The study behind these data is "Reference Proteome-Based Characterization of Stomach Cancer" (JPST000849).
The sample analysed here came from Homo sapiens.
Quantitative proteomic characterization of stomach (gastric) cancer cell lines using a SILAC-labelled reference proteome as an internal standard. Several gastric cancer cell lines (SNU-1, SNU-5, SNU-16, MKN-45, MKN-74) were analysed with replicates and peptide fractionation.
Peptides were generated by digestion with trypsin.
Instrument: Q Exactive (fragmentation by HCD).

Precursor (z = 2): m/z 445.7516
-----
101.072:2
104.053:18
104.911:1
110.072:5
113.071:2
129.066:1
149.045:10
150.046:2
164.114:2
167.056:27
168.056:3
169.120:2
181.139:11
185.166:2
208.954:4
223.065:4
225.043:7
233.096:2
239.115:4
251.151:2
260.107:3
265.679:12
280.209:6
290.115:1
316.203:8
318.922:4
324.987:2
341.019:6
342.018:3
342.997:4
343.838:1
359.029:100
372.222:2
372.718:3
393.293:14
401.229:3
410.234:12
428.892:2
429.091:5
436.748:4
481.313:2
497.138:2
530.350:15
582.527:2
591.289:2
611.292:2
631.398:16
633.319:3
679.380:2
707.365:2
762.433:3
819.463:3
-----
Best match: AGMTHIVR[Label:13C(6)] (almost certain, 99%)
Modifications: a heavy SILAC label on R8
Monoisotopic mass: 889.4899 Da
Precursor mass error: -1.4 ppm
Share of listed intensity explained: 40%
Bond coverage: 7 of 7
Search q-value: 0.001
Neutral mass: 889.489 Da
Peak identities:
M immonium 104.05
y5 631.40
y4 530.35
y3 393.29
y4++ 265.68
y7++ 410.23
y1 181.14
y5++ 316.20
y2 280.21
H immonium 110.07
precursor-H2O++ 436.75
y6 762.43
y7 819.46
b3 260.11
y6-H2O++ 372.72
y7-H2O++ 401.23
b6 611.29
a2 101.07
y1-NH3 164.11
int. GMT 290.12
b2 129.07